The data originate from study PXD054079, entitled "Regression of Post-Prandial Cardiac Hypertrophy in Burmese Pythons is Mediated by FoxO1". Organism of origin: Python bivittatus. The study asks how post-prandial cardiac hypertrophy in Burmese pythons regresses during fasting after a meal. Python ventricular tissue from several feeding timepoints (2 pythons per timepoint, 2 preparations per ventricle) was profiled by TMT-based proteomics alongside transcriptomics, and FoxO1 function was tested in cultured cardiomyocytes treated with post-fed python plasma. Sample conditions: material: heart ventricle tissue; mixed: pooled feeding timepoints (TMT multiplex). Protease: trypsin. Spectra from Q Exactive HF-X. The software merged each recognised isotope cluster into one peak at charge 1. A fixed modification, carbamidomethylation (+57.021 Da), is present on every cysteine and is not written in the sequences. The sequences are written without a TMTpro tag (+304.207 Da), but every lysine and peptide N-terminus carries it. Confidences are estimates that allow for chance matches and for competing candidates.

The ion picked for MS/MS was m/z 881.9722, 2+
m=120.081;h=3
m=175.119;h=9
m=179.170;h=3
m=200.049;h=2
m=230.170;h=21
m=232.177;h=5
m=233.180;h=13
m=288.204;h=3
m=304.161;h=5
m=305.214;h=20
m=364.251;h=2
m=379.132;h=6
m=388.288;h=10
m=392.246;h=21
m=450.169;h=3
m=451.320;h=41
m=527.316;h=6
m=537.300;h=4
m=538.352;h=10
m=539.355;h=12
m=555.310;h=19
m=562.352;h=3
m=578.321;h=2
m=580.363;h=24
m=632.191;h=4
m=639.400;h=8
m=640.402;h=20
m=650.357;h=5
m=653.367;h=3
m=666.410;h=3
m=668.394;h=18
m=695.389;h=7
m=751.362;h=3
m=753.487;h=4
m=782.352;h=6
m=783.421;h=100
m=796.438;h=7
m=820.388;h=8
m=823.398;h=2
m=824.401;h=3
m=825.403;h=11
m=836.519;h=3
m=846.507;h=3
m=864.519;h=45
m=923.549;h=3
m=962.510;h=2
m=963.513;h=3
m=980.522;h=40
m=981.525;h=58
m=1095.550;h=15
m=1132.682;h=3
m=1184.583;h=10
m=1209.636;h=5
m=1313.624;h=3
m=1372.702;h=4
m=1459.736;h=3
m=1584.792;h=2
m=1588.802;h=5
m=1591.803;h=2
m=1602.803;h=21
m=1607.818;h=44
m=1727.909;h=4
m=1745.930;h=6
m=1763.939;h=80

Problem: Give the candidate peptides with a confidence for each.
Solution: {"SYIDPSTDEK": "very strong"}

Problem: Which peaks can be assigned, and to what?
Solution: whole tag (305.214), a1 (364.251), b1 (392.246), y1 (451.320), a2 (527.316), b2-H2O (537.300), b2 (555.310), y2-H2O (562.352), y2 (580.363), a3 (640.402), b3 (668.394), y3 (695.389), b4 (783.421), y4 (796.438), y6-H2O (962.510), y6-H2O M+1 (963.513), y6 (980.522), y7 (1095.550)

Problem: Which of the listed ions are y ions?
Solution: y1, y2, y3, y4, y6 and y7.

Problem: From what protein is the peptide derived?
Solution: Plectin isoform X1 (LOC103048428, A0A9F3QTW4), residues 3854 to 3863.

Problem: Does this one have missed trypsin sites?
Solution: No missed sites.